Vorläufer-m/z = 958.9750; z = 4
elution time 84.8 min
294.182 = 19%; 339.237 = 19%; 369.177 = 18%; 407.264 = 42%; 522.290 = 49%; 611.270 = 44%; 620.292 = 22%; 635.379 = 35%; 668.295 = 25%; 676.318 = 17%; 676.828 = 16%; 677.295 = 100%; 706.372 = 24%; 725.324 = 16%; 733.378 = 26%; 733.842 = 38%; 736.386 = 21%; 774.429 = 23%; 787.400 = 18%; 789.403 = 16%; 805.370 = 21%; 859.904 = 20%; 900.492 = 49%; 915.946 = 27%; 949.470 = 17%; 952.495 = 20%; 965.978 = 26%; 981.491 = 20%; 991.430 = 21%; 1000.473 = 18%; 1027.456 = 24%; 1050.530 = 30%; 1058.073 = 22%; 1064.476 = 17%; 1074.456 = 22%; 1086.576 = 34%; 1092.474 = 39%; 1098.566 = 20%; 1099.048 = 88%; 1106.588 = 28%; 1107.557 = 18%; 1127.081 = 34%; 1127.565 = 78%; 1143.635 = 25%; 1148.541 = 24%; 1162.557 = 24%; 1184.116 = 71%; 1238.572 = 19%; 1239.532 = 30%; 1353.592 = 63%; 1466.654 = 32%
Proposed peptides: {"DPNPMHIDATFNIIGPGLVLSNPDRPC(+47.98)HQIDLFK": "40%", "another sequence or form": "60%"}
Explained peaks: 294.182 [y(2)], 407.264 [y(3)], 522.290 [y(4)], 611.270 [b(11)-H2O 2+], 635.379 [y(5)], 668.295 [b(12)-H2O 2+], 677.295 [b(12) 2+], 725.324 [b(13)-NH3 2+], 733.842 [b(13) 2+], 805.370 [b(7)], 900.492 [y(7)], 915.946 [y(15) 2+], 991.430 [b(9)], 1050.530 [y(18) 2+], 1064.476 [a(10)], 1074.456 [b(10)-H2O], 1092.474 [b(10)], 1099.048 [y(19) 2+], 1127.565 [y(20) 2+], 1148.541 [y(9)], 1184.116 [y(21) 2+], 1239.532 [b(11)], 1353.592 [b(12)], 1466.654 [b(13)]

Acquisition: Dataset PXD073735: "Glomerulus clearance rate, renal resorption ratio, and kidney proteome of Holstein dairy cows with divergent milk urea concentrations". The sample analysed here came from Bos taurus. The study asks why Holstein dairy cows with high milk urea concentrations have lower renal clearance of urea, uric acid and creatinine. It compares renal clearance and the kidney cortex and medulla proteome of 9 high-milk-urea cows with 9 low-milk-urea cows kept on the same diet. The sample: strain: German Holstein; material: kidney cortex and medulla; medium: total mixed ration, 15% crude protein. The proteins had been digested by trypsin. What were the spectra measured on? Q Exactive HF.